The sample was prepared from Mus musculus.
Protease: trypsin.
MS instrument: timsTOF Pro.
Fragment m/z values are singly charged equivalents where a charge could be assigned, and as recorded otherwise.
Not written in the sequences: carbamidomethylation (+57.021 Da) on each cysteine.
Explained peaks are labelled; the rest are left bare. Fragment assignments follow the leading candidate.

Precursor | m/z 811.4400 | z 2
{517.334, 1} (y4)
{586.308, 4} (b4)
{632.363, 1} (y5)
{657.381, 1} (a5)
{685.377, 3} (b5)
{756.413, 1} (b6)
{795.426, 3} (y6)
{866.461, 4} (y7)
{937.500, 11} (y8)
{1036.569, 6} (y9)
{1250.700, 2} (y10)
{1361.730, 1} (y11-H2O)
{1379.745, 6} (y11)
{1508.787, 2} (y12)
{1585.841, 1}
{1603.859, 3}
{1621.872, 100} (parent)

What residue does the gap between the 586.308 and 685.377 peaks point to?
With a residue mass of 99.068, valine (V) matches the gap of 99.069.

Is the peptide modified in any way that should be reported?
Affirmative: hydroxyisobutyrylation on K4.

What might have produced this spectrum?
LEEK(+86.04)VAAYDKLEK (confidence 90%)